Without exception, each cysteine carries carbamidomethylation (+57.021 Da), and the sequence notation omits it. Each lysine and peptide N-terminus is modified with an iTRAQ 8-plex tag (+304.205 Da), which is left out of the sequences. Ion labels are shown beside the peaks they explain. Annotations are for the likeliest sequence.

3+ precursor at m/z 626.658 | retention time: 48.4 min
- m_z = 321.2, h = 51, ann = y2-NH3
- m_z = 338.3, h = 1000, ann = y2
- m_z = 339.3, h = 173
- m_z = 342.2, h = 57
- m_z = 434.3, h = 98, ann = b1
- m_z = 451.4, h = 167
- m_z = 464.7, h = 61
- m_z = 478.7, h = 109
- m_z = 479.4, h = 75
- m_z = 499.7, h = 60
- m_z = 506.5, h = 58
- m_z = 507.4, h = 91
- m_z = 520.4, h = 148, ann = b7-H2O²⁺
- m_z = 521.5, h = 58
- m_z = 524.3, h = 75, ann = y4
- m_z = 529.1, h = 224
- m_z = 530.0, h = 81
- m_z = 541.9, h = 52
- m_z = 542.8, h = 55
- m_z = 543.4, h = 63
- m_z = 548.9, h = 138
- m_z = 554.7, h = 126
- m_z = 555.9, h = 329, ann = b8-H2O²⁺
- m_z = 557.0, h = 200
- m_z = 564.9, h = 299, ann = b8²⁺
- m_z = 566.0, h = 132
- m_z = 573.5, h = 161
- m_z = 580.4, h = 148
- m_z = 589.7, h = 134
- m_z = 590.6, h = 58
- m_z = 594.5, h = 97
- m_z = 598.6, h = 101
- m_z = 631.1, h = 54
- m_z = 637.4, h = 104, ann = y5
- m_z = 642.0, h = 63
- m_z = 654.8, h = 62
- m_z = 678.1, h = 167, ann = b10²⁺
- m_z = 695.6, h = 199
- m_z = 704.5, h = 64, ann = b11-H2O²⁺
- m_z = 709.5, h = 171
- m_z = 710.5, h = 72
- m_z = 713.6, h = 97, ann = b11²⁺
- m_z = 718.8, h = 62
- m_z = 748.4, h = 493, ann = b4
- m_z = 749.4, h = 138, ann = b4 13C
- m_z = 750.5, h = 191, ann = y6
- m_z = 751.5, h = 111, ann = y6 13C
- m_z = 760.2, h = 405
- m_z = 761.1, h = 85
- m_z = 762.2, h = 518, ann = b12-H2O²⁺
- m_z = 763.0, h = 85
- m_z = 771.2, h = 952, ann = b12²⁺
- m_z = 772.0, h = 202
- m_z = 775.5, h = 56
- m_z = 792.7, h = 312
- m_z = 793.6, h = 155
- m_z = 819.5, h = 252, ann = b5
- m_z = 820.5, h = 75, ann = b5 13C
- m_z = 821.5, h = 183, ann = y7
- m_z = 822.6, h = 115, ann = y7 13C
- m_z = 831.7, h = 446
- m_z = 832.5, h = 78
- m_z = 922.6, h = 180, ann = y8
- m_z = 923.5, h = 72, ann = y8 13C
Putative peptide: EAQDAHTALLADYR - very strong
Modifications: only the fixed ones
Formula: C74[13C]7H128N23[15N]O27
Cleavages seen: 10 of 13
Measured neutral mass: 1876.952 Da

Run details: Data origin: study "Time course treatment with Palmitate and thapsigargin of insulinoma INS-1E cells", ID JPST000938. Species: Rattus rattus. Experimental condition: material: INS-1E insulinoma cells; strain: INS-1E. Digest: trypsin. Instrument: LTQ Orbitrap Velos (fragmentation by CID). Low-resolution MS/MS; allow 0.5 m/z on fragment masses.